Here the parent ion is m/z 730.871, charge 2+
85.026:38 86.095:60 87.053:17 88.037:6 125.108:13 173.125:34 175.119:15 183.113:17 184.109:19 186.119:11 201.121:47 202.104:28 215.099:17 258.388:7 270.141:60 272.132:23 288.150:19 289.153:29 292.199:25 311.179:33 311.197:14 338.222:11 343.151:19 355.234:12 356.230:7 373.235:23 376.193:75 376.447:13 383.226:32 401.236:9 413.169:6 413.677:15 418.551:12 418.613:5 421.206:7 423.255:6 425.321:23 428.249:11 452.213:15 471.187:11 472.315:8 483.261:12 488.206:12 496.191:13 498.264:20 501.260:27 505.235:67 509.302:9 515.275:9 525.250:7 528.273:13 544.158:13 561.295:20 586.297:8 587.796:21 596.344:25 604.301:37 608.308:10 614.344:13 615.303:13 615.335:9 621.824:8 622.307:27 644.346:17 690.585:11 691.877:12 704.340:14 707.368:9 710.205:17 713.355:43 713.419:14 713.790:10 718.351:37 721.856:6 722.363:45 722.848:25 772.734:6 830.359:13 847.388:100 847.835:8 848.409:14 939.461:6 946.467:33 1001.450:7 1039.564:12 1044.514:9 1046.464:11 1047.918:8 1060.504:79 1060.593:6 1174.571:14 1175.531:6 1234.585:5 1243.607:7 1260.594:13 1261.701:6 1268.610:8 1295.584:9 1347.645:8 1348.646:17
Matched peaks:
| m/z | ion |
|---|---|
| 86.095 | immonium L/I |
| 173.125 | a2 |
| 175.119 | y1 |
| 183.113 | b2-H2O |
| 201.121 | b2 |
| 270.141 | b3-H2O |
| 272.132 | y2-NH3 |
| 288.150 | b3 |
| 376.193 | y3 |
| 383.226 | b4-H2O |
| 401.236 | b4 |
| 488.206 | y4-NH3 |
| 498.264 | b5-NH3 |
| 505.235 | y4 |
| 515.275 | b5 |
| 586.297 | y5-H2O |
| 596.344 | b6-H2O |
| 604.301 | y5 |
| 614.344 | b6 |
| 622.307 | y11-NH3^2 |
| 718.351 | y6 |
| 721.856 | precursor-H2O^2 |
| 722.363 | precursor-NH3^2 |
| 830.359 | y7-NH3 |
| 847.388 | y7 |
| 939.461 | b9-NH3 |
| 946.467 | y8 |
| 1060.504 | y9 |
| 1243.607 | y11-NH3 |
| 1260.594 | y11 |
| 1268.610 | b12-H2O |
| 1347.645 | y12 |
Peptide: LSSINVENVESNR [0.99]
Theoretical neutral mass: 1459.7267 Da
Backbone bonds with an ion: 11 of 12
Measured neutral mass: 1459.727 Da
Order taken from the database: S11-N12

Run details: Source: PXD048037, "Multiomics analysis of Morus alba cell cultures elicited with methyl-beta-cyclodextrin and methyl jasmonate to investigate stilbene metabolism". organism=Morus alba. Recorded for this sample: material: suspension culture cells; extract: total protein, phenol extraction, tryptic digest. The enzyme used for digestion was trypsin. Note that the data were acquired on 6550 iFunnel Q-TOF LC/MS with CID fragmentation.